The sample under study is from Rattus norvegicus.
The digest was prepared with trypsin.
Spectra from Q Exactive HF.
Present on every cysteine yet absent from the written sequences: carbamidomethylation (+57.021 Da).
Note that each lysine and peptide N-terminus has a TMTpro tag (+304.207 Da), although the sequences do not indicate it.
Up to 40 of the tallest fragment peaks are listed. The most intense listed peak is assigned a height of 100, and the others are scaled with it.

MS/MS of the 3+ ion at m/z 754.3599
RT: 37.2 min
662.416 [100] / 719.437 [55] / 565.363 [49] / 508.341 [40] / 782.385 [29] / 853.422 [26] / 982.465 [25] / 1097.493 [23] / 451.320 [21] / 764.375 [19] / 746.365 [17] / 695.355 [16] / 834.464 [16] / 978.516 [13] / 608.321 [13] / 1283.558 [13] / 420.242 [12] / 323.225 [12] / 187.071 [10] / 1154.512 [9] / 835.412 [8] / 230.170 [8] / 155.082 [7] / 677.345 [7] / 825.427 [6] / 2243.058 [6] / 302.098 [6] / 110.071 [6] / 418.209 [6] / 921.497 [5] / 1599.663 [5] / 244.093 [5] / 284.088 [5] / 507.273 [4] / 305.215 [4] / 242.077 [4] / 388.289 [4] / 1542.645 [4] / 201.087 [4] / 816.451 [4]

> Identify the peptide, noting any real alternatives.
{"DSTSSAEDGEGSDGPGGK": "confident, 99%"}

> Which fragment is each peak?
155.082  internal-GP
187.071  internal-GE
201.087  internal-AE
244.093  internal-GEG
284.088  internal-EDG-H2O
302.098  internal-EDG
305.215  whole tag
420.242  b1
451.320  y1
507.273  b2
508.341  y2
565.363  y3
608.321  b3
662.416  y4
677.345  b4-H2O
695.355  b4
719.437  y5
764.375  b5-H2O
782.385  b5
816.451  y6-H2O
825.427  a6
834.464  y6
835.412  b6-H2O
853.422  b6
921.497  y7
978.516  y8
982.465  b7
1097.493  b8
1154.512  b9
1283.558  b10
1542.645  b13
1599.663  b14

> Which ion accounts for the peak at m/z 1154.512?
The ion b9 accounts for m/z 1154.512: the first 9 residues (DSTSSAEDG), charge 1+.

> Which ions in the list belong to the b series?
b1, b2, b3, b4, b5, b6, b7, b8, b9, b10, b13 and b14.